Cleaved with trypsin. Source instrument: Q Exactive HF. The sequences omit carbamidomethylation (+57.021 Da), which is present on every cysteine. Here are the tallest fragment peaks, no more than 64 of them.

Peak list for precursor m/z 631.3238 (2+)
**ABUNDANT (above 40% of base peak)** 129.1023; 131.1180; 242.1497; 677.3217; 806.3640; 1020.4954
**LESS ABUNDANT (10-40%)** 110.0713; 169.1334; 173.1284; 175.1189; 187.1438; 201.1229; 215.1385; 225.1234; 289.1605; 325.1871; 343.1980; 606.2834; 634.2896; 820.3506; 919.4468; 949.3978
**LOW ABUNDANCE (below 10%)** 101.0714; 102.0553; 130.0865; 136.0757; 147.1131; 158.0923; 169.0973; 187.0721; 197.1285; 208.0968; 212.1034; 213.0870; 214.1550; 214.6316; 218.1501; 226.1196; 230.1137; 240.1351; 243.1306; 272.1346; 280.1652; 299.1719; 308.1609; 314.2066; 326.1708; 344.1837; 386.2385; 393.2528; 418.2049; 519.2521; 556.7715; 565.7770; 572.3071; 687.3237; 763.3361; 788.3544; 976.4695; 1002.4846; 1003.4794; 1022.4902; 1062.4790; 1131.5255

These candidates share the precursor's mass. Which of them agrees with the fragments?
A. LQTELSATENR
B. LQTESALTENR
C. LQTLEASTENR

Selected: C, LQTLEASTENR.

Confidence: very strong, 99%
Fragment annotation: 1020.50 is y9, 806.36 is y7, 677.32 is y6, 242.15 is b2, 919.45 is y8, 606.28 is y5, 225.12 is b2-17, 289.16 is y2, 175.12 is y1, 343.20 is b3, 325.19 is b3-18, 215.14 is int TL, 187.14 is int TL-28, 1131.53 is y10-17, 197.13 is int TL-18, 326.17 is b3-17, 519.25 is y4, 212.10 is int QT-18, 788.35 is y7-18, 102.06 is imm(E), 565.78 is y10-18^2, 272.13 is y2-17, 344.18 is int TLE, 101.07 is imm(Q), 230.11 is int QT, 418.20 is y3, 1002.48 is y9-18, 214.16 is a2, 158.09 is y1-17
Probably mixed in: SLLEGEGSSGGGGR, charge 2, m/z 631.80; its peaks: 201.12 is b2, 314.21 is b3, 634.29 is y8, 763.34 is y9, 820.35 is y10, 949.40 is y11, 1062.48 is y12